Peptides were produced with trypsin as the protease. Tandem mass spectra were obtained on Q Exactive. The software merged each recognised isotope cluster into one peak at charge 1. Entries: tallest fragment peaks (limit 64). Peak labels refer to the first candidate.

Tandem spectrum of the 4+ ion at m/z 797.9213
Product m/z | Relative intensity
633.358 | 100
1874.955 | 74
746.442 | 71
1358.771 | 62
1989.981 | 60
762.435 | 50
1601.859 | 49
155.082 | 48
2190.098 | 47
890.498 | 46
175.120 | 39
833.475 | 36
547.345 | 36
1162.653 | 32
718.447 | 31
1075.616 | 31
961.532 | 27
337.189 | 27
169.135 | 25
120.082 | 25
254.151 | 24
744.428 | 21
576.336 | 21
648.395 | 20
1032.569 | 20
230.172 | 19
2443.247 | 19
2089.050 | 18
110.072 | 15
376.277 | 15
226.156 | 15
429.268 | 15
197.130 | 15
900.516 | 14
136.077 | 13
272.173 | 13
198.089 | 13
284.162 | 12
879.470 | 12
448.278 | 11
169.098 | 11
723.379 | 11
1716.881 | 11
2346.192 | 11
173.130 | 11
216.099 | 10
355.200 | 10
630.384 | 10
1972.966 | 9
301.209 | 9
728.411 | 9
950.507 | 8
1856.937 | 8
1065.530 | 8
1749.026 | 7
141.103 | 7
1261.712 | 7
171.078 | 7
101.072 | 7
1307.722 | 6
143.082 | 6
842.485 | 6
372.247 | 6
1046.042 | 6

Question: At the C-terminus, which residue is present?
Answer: R, that is, arginine.

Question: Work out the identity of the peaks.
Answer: {"110.072": "Imm-H", "120.082": "Imm-F", "143.082": "int AA", "155.082": "int PG", "175.120": "y1", "230.172": "whole tag", "254.151": "int PGV", "301.209": "b1", "355.200": "int PGVT", "372.247": "b2", "429.268": "b3", "576.336": "b4", "633.358": "b5", "718.447": "a6", "746.442": "b6", "900.516": "b8", "1307.722": "y12", "1601.859": "y14", "1716.881": "y15", "1856.937": "y17-18", "1874.955": "y17", "1972.966": "y18-17", "1989.981": "y18", "2089.050": "y19", "2190.098": "y20", "2346.192": "y22", "2443.247": "y23"}

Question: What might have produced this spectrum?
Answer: [+229.1629]-AAGFGIPGVTVDGTDFFAVHEAAGEVIRR (confident)

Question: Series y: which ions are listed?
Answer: y1, y12, y14, y15, y17, y18, y19, y20, y22 and y23.

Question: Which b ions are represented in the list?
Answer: b1, b2, b3, b4, b5, b6 and b8.

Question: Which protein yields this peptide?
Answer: Acetoin:2,6-dichlorophenolindophenol oxidoreductase subunit alpha (acoA, P27745), residues 206 to 234.

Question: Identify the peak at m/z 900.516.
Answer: Ion b8 is the peak at m/z 900.516: the first 8 residues (AAGFGIPG), charge 1+.